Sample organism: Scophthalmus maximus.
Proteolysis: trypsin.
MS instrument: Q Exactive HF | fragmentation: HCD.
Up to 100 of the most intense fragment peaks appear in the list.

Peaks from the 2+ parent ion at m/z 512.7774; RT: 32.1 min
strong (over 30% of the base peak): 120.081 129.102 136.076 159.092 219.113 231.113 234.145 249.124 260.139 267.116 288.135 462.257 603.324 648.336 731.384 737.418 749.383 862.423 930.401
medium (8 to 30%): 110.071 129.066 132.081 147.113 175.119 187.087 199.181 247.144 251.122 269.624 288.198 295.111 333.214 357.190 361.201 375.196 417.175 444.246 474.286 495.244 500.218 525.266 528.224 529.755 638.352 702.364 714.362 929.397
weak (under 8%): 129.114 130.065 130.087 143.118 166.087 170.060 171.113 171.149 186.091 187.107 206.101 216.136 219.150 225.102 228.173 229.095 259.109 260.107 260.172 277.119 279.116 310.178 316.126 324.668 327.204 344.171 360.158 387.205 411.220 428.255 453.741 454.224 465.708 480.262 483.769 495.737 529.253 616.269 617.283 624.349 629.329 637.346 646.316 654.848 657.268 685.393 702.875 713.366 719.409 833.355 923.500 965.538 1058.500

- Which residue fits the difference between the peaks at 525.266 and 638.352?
  The gap comes to 113.086. The residue that fits is leucine or isoleucine (L/I), residue mass 113.084.

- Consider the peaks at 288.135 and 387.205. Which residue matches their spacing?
  Delta = 99.070; match: valine (V) (residue mass 99.068).

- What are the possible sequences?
  TWVLNTYK
Confidence in the match: 0.99

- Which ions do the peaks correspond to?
  737.418 is y6, 136.076 is imm Y, 260.139 is a2, 129.102 is y1-H2O, 288.135 is b2, 462.257 is y7²⁺, 159.092 is imm W, 638.352 is y5, 147.113 is y1, 525.266 is y4, 130.087 is y1-NH3, 310.178 is y2, 453.741 is y7-NH3²⁺, 923.500 is y7, 719.409 is y6-H2O, 411.220 is y3, 387.205 is b3, 327.204 is int(VLN)

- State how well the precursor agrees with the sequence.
  The expected m/z is 512.7767, making the error +1.3 ppm.